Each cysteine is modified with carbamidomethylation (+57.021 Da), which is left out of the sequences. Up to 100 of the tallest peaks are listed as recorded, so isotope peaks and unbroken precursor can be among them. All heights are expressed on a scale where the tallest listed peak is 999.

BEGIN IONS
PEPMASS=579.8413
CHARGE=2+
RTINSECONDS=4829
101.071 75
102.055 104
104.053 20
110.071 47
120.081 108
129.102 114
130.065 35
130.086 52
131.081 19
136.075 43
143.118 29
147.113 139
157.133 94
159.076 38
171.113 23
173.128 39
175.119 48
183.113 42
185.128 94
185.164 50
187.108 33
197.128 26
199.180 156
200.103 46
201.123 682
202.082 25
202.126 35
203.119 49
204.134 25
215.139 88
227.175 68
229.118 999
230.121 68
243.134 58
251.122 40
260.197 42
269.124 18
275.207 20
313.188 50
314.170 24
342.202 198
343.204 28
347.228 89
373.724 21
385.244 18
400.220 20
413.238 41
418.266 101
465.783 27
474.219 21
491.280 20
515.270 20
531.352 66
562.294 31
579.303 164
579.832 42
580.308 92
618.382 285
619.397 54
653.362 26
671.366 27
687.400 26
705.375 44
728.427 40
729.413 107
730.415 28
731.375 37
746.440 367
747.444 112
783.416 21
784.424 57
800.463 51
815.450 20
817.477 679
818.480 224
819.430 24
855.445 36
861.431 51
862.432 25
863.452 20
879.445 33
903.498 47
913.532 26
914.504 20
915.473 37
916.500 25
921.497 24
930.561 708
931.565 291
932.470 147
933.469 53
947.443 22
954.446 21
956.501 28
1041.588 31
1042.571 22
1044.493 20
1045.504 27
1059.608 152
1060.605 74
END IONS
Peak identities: 101.071 [Q immonium] | 102.055 [E immonium] | 129.102 [y1-H2O] | 130.086 [y1-NH3] | 131.081 [int. AS-CO] | 147.113 [y1] | 157.133 [int. LA-CO] | 159.076 [int. AS] | 185.128 [int. LA] | 200.103 [int. AQ] | 201.123 [a2] | 202.126 [a2 13C] | 215.139 [int. EL-CO] | 229.118 [b2] | 230.121 [b2 13C] | 243.134 [int. EL] | 260.197 [y2] | 313.188 [int. LAQ] | 314.170 [int. ELA] | 342.202 [b3] | 343.204 [b3 13C] | 347.228 [y3] | 373.724 [y7++] | 385.244 [a4] | 400.220 [int. LAQS] | 413.238 [b4] | 418.266 [y4] | 465.783 [y9++] | 531.352 [y5] | 618.382 [y6] | 728.427 [y7-H2O] | 729.413 [y7-NH3] | 730.415 [y7-NH3 13C] | 746.440 [y7] | 747.444 [y7 13C] | 817.477 [y8] | 818.480 [y8 13C] | 913.532 [y9-NH3] | 930.561 [y9] | 931.565 [y9 13C] | 1041.588 [y10-H2O] | 1042.571 [y10-NH3] | 1059.608 [y10] | 1060.605 [y10 13C]
First choice: VELAQSLASIK
Posterior probability: 0.99
PTMs: none; Molecular formula: C51H91N13O17; Calculated mass: 1157.6656 Da; Error: +2.1 ppm; Bonds covered: 10 of 10; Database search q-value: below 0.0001; Order taken from the database: none

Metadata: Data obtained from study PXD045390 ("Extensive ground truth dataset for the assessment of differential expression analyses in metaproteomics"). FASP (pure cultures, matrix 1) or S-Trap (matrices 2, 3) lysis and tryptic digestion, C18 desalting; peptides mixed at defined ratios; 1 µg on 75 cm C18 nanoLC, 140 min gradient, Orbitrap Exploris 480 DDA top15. The sample was digested using trypsin. Mass spectrometer: Orbitrap Exploris 480. Fragmentation method: HCD.